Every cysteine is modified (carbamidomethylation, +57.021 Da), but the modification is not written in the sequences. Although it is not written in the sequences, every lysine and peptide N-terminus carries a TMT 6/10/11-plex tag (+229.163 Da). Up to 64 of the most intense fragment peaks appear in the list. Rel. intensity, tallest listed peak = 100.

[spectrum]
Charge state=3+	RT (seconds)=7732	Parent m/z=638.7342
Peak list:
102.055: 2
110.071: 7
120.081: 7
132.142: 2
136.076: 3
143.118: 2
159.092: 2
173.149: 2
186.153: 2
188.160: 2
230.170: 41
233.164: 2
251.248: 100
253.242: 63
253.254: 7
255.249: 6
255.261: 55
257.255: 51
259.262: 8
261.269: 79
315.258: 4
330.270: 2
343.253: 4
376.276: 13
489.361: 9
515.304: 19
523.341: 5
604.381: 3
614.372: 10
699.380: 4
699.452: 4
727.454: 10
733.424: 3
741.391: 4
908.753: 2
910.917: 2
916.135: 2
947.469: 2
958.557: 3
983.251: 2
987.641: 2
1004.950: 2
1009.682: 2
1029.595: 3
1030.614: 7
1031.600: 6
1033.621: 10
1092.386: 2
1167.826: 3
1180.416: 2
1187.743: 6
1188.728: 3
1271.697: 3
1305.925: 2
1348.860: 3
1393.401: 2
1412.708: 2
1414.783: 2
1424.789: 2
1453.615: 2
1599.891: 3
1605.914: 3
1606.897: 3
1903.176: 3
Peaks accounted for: [(376.28, "y1 +K"), (489.36, "y2 +I"), (604.38, "y3 +D"), (733.42, "y4 +E"), (1187.74, "y6 +PK"), (343.25, "b1 +L"), (515.30, "b3 +GD"), (614.37, "b4 +V"), (727.45, "b5 +I"), (315.26, "a1"), (102.06, "imm. E"), (230.17, "whole tag")]
Peptide candidates:
#1 LGDVIPKEDIK, probable
PTMs: only the fixed ones
Elemental formula: C79[13C]12H155N16[15N]3O24
Precursor mass error: +0.1 ppm
Matched intensity: 20%
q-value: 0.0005
From protein: Sperm microtubule inner protein 1 C-terminal domain-containing protein (MGAL_10B024071, A0A8B6G6D6)
Protein positions: 155-165
Protein's organism: Mytilus galloprovincialis
Neutral mass: 1913.181 Da

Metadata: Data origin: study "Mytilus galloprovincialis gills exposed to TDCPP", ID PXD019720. The sample was sourced from Mytilus galloprovincialis. The sample: run type: fraction series; material: gills; mixed conditions: control, solvent control (acetone) and TDCPP 10 µg/L at 7 and 28 days; extract: high pH reversed-phase peptide fraction; fraction: fraction 5. The proteins underwent trypsin digestion. Data acquired on LTQ Orbitrap Elite.